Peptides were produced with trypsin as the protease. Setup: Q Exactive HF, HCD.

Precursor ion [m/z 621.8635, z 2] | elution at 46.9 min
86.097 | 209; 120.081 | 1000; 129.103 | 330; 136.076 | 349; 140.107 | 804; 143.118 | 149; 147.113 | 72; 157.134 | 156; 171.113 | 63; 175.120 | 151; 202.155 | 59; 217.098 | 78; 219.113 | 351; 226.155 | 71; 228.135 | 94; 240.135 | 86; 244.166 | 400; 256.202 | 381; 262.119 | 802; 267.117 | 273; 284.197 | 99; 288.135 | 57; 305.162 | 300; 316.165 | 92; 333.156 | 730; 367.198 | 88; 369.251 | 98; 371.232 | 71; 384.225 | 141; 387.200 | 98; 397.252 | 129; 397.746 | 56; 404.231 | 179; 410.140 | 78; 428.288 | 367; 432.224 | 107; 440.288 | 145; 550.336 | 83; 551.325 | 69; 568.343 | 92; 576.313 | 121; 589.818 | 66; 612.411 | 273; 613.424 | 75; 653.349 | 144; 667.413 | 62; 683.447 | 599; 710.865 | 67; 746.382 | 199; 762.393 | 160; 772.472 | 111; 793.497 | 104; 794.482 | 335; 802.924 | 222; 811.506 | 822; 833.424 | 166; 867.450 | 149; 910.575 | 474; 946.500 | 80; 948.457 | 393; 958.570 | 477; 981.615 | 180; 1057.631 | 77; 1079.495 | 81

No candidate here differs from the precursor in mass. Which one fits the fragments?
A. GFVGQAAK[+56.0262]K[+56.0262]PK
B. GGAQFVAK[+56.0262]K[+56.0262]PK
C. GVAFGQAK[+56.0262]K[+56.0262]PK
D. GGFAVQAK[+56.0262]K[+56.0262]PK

Which one? D, GGFAVQAK[+56.0262]K[+56.0262]PK.

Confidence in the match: 90%
Assignments:
- 120.081: F immonium
- 129.103: y1-H2O
- 143.118: internal-AV-CO
- 147.113: y1
- 171.113: internal-AV
- 219.113: internal-FA
- 226.155: y2-H2O
- 228.135: internal-VQ
- 244.166: y2
- 262.119: b3
- 305.162: a4
- 333.156: b4
- 369.251: internal-K[+56.0262]K[+56.0262]
- 384.225: internal-QAK[+56.0262]
- 397.746: y6-NH3^2
- 404.231: a5
- 428.288: y3
- 432.224: b5
- 440.288: internal-AK[+56.0262]K[+56.0262]
- 568.343: internal-QAK[+56.0262]K[+56.0262]
- 612.411: y4
- 683.447: y5
- 794.482: y6-NH3
- 811.506: y6
- 910.575: y7
- 981.615: y8